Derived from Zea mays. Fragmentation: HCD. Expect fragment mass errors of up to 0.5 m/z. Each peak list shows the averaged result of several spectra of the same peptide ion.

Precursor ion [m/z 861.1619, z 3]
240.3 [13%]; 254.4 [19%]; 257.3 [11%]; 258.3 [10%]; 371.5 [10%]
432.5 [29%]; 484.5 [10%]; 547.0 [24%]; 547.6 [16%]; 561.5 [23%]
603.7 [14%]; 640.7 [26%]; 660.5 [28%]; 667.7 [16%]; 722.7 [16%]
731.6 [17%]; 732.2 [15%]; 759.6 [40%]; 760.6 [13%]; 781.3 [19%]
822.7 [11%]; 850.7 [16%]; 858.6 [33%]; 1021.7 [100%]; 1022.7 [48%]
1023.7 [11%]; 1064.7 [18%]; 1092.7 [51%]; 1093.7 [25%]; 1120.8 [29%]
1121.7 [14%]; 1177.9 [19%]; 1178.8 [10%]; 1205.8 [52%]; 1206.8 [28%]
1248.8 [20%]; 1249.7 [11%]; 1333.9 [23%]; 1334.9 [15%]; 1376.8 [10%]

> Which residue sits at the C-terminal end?
Lysine, i.e. K.

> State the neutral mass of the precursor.
Applying (m/z − 1.00728) × 3 yields 2580.464 Da.

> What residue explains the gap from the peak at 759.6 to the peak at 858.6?
Difference 99.0, in line with valine (V) (residue mass 99.1).

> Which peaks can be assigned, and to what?
y9 or b10 1021.7
b12 1205.8
b11 1092.7
y7 759.6
y8 858.6
y4 432.5
y10 1120.8
y6 660.5
b12 iso1 1206.8
b6 640.7
b11 iso1 1093.7
b11(2+) 547.0
b13 1333.9
y5 561.5
y11 1248.8
b15(2+) or y14(2+) 781.3
a11 1064.7
b14(2+) 731.6
b8 850.7
b13(2+) 667.7
b14-18(2+) 722.7
b13 iso1 1334.9
y10 iso1 1121.7
b12(2+) 603.7
y7 iso1 760.6
a8 822.7
y11 iso1 1249.7
y12 1376.8
b4 371.5
b5 484.5

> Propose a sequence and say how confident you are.
ASLVLRPIGNALQQVYVVVEGVEK
Confidence in the match: 0.99
Other possibilities: n/a

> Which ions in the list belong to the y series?
y4, y5, y6, y7, y8, y10, y11 and y12.